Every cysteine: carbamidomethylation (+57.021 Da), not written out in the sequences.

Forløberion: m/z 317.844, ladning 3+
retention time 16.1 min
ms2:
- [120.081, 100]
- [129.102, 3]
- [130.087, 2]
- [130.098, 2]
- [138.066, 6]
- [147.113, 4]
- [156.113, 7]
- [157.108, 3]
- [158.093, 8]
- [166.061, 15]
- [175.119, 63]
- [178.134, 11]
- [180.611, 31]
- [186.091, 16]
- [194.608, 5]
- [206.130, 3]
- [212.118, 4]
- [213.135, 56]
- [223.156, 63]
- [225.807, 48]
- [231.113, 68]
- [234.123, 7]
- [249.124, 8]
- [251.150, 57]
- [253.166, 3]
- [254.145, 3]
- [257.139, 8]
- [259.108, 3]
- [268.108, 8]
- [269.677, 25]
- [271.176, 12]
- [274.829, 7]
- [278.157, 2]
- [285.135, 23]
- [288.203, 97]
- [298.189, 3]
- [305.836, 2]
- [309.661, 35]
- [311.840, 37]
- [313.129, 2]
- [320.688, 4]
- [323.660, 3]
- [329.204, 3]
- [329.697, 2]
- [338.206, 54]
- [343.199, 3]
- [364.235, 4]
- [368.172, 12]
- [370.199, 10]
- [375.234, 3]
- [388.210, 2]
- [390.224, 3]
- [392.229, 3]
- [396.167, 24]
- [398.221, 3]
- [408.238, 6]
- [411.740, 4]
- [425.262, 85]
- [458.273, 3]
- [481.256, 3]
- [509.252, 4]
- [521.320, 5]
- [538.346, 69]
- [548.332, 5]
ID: EFHLHLR
Posterior probability: 0.99
Theoretical neutral mass: 950.5086 Da; Matched intensity: 75%; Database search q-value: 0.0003; Precursor neutral mass: 950.510 Da
Fragment ions: {"120.081": "imm F", "288.203": "y(2)", "425.262": "y(3)", "538.346": "y(4)", "175.119": "y(1)", "223.156": "internal HL-CO", "251.150": "internal HL", "213.135": "y(3)^2", "338.206": "y(5)^2", "225.807": "y(5)^3", "311.840": "p-H2O^3", "269.677": "y(4)^2", "396.167": "b(3)-H2O", "285.135": "internal FH", "271.176": "y(2)-NH3", "257.139": "internal FH-CO", "249.124": "a(2)", "158.093": "y(1)-NH3", "274.829": "y(6)^3", "408.238": "y(3)-NH3", "521.320": "y(4)-NH3", "364.235": "internal LHL", "509.252": "b(4)-H2O", "411.740": "y(6)^2", "259.108": "b(2)-H2O", "323.660": "b(5)-H2O^2", "398.221": "internal FHL", "157.108": "y(1)-H2O", "388.210": "internal HLH", "329.697": "y(5)-NH3^2"}

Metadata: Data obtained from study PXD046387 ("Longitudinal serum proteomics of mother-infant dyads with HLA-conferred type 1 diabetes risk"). The sample material stems from Homo sapiens. Sample details: material: serum; clinical group: HLA-conferred type 1 diabetes risk; time: time of delivery. Protein cleavage by trypsin. The measurements used Q Exactive HF as the mass spectrometer and HCD for fragmentation.